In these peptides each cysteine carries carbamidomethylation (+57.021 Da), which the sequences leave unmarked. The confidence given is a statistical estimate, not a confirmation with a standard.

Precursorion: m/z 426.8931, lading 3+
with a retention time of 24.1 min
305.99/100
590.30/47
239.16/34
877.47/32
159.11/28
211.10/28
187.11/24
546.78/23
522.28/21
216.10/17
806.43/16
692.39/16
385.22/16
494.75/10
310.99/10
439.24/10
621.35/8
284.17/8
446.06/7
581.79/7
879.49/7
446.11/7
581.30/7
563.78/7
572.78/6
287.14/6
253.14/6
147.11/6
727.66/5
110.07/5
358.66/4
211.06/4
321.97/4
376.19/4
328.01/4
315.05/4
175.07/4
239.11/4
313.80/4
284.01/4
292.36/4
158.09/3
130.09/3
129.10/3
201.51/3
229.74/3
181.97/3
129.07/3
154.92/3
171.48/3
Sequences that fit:
#1 VSSQANAVHTHK: confident
Molecular formula: C53H87N19O18; Precursor mass error: +7.7 ppm; Share of listed intensity explained: 54%; Protein: Homer protein homolog 1 (HOMER1, Q86YM7); Position in protein: 235-246; Precursor neutral mass: 1277.657 Da
Peak identities:
305.99/100 <?>
590.30/47 <y11^2>
239.16/34 <?>
877.47/32 <y8>
159.11/28 <a2>
211.10/28 <?>
187.11/24 <b2>
546.78/23 <y10^2>
522.28/21 <y4>
216.10/17 <internal SQ>
806.43/16 <y7>
692.39/16 <y6>
385.22/16 <y3>
494.75/10 <y9-NH3^2>
310.99/10 <?>
439.24/10 <y8^2>
621.35/8 <y5>
284.17/8 <y2>
446.06/7 <?>
581.79/7 <y11-NH3^2>
879.49/7 <?>
446.11/7 <?>
581.30/7 <y11-H2O^2>
563.78/7 <?>
572.78/6 <?>
287.14/6 <internal SQA>
253.14/6 <?>
147.11/6 <y1>
727.66/5 <?>
110.07/5 <imm. H>
358.66/4 <?>
211.06/4 <?>
321.97/4 <?>
376.19/4 <?>
328.01/4 <?>
315.05/4 <?>
175.07/4 <internal SS>
239.11/4 <internal HT>
313.80/4 <?>
284.01/4 <?>
292.36/4 <?>
158.09/3 <?>
130.09/3 <y1-NH3>
129.10/3 <y1-H2O>
201.51/3 <?>
229.74/3 <?>
181.97/3 <?>
129.07/3 <?>
154.92/3 <?>
171.48/3 <?>

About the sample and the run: The sample originates from Homo sapiens. Dissociation method: HCD.